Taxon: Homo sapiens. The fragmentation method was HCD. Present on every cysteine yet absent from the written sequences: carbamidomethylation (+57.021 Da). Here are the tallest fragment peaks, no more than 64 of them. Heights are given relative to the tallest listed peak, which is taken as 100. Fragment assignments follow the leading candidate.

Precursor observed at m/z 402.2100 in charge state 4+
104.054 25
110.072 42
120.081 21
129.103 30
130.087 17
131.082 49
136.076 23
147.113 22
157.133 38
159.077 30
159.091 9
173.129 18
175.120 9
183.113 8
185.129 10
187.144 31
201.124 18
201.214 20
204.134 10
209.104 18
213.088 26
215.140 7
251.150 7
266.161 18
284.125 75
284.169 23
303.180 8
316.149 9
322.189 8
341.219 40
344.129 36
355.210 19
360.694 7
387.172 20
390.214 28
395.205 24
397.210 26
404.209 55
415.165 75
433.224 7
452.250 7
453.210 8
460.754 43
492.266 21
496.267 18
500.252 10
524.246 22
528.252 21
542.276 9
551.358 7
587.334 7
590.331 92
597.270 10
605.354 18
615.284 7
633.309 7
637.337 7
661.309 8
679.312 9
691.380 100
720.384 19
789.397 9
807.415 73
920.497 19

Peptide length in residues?
15 residues.

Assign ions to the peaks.
imm M	104.054
imm H	110.072
y1-18	129.103
y1-17	130.087
int SA-28	131.082
y1	147.113
int AL-28	157.133
int SA	159.077
int LS-28	173.129
int LS-18	183.113
int AL	185.129
int LS	201.124
int HA	209.104
int PN(deam)	213.088
int LH	251.150
y2-18	266.161
int PN(deam)A	284.125
y2	284.169
y5^2+	303.180
int LSD	316.149
int LHA	322.189
b3	344.129
y3	355.210
y6^2+	360.694
a4	387.172
y7-18^2+	395.205
int PN(deam)AL	397.210
y7^2+	404.209
b4	415.165
int SDLH	453.210
y8^2+	460.754
y4	492.266
y9^2+	496.267
a5	500.252
b5	528.252
b6-18	597.270
y5	605.354
b6	615.284
y6	720.384
y7-18	789.397
y7	807.415
y8	920.497

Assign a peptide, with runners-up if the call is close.
MPN(deam)ALSALSDLHAHK
Certainty: 90%
Could also be: none found